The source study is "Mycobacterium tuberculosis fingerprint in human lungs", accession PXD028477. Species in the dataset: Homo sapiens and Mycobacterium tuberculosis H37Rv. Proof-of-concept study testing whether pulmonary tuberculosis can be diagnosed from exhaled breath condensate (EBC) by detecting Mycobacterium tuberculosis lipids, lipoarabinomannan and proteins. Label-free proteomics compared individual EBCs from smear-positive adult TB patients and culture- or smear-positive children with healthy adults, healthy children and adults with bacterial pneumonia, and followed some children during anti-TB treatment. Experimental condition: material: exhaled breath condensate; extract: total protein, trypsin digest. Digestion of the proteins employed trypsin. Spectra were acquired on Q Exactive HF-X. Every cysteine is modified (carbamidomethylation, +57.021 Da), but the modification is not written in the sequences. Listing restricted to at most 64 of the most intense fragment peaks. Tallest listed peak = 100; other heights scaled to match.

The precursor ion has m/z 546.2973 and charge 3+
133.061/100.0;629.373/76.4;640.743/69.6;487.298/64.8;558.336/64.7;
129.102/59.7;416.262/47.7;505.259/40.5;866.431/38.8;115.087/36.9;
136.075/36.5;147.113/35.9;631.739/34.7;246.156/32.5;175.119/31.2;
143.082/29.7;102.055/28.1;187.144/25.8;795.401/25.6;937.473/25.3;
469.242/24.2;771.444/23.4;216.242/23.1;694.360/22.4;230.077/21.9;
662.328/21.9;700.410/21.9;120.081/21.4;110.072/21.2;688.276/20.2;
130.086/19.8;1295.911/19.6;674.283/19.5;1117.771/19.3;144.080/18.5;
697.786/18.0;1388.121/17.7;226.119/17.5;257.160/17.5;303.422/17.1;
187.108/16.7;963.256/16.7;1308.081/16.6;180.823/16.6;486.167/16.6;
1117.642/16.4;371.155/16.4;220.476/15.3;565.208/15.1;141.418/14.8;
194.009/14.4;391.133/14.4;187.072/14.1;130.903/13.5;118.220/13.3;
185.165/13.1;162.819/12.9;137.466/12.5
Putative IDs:
- KAPQPDSAAAAAAAAAVR (confidence 0.90)
PTMs: none; Molecular formula: C69H117N23O23; Theoretical neutral mass: 1635.8693 Da; Backbone bonds with an ion: 8 of 17; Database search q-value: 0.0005; Source protein: Uncharacterized PPE family protein PPE3 (PPE3, P9WI45)
Peaks accounted for: 175.119 is y1, 416.262 is y4, 487.298 is y5, 558.336 is y6, 629.373 is y7, 700.410 is y8, 771.444 is y9, 795.401 is b8, 866.431 is b9, 937.473 is b10, 469.242 is b10++, 257.160 is y2-NH3, 371.155 is internal-PDSA